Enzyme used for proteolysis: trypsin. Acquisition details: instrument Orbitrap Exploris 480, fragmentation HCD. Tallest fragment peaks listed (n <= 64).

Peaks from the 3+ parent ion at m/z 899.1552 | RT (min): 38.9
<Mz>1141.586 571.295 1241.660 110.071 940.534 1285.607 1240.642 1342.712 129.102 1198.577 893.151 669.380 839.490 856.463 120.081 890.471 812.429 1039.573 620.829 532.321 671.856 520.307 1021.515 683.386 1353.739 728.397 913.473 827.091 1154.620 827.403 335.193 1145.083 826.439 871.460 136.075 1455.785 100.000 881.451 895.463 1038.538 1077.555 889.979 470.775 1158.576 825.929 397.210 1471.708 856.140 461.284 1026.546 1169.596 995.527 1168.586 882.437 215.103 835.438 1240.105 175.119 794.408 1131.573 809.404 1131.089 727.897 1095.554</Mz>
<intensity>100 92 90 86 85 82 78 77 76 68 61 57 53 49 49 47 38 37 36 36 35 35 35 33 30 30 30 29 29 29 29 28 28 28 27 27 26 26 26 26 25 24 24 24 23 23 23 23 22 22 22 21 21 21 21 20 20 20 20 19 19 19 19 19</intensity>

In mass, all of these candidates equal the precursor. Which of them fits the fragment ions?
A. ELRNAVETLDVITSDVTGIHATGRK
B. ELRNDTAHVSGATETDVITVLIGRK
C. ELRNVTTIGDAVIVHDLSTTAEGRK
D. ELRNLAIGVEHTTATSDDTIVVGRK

Answer A: ELRNAVETLDVITSDVTGIHATGRK. A count of matched b and y ions gives 25 for A, 1 for B, 3 for C and 1 for D.

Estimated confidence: very strong, 99%
Peak annotations: {"461.284": "y4", "532.321": "y5", "669.380": "y6", "335.193": "y6^2+", "839.490": "y8", "940.534": "y9", "470.775": "y9^2+", "520.307": "y10^2+", "1154.620": "y11", "1241.660": "y12", "1342.712": "y13", "671.856": "y13^2+", "1455.785": "y14", "728.397": "y14^2+", "835.438": "y16^2+", "856.140": "y24^3+", "683.386": "b6", "812.429": "b7", "913.473": "b8", "1026.546": "b9", "1141.586": "b10", "571.295": "b10^2+", "1240.642": "b11", "620.829": "b11^2+", "1353.739": "b12", "727.897": "b13^2+", "129.102": "y1-H2O", "826.439": "y16-H2O^2+", "794.408": "b7-H2O", "895.463": "b8-H2O", "893.151": "precursor-H2O^3+", "215.103": "int. DV", "110.071": "immonium H"}